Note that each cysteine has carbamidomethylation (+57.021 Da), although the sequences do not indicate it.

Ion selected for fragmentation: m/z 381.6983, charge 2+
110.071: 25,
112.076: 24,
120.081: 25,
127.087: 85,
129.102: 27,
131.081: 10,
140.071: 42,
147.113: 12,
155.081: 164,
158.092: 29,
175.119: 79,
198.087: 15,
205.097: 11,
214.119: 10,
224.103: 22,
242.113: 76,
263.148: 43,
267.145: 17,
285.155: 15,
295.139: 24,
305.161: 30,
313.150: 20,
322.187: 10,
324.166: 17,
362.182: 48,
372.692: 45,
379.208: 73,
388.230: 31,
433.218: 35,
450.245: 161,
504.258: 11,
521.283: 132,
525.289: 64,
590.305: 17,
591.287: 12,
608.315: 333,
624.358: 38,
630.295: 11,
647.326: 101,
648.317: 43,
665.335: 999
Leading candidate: PGSAAGFR 0.99
Modifications: none
Molecular formula: C33H51N11O10
Precursor error: +0.0 ppm
Explained intensity: 87%
Backbone bonds with an ion: 7 of 7
Neutral mass: 761.382 Da
Assigned peaks:
- 175.12: y1
- 322.19: y2
- 379.21: y3
- 450.25: y4
- 521.28: y5
- 608.32: y6
- 665.34: y7
- 155.08: b2
- 242.11: b3
- 313.15: b4
- 158.09: y1-NH3
- 305.16: y2-NH3
- 362.18: y3-NH3
- 433.22: y4-NH3
- 504.26: y5-NH3
- 590.31: y6-H2O
- 591.29: y6-NH3
- 647.33: y7-H2O
- 324.17: y7-H2O++
- 224.10: b3-H2O
- 295.14: b4-H2O
- 127.09: a2
- 214.12: a3
- 285.16: a4
- 372.69: precursor-H2O++
- 205.10: int GF
- 120.08: imm. F

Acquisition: The sample: run type: standard; material: synthetic tryptic peptide pool. Mass spectrometer Orbitrap Fusion ETD, fragmentation HCD. Material: synthetic peptides.